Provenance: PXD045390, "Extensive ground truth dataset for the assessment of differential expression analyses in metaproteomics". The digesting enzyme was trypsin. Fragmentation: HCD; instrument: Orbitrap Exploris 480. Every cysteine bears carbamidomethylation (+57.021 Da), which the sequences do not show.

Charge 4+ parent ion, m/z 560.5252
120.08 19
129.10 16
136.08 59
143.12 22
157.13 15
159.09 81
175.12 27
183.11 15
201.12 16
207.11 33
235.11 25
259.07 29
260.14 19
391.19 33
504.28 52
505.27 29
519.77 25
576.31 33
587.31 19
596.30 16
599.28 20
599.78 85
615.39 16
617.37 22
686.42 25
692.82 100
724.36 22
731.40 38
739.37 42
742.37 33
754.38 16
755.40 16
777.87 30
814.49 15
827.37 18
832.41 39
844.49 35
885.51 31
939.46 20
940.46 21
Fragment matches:
* 692.82 = y11 2+
* 599.78 = y10 2+
* 159.09 = imm. W
* 742.37 = b8
* 777.87 = y13 2+
* 519.77 = y9 2+
* 724.36 = b8-H2O
* 939.46 = y8
* 596.30 = b6-H2O
* 754.38 = y6
* 129.10 = y1-H2O
Best match: QVLDGTAGLWCVNAGHCRPK
Match confidence: 90%
Modifications: only the fixed ones
Elemental formula: C95H151N31O28S2
Cleavages seen: 7 of 19
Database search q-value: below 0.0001
Order not shown by the fragments: Q1-A7, N13-A14, G15-K20
Likely co-fragmented peptide: LSAEAEPEIYATTQR, 3+, precursor 560.28. Ions: y1 175.12, b2 201.12, y4 505.27, y5 576.31, y6 739.37, b9 940.46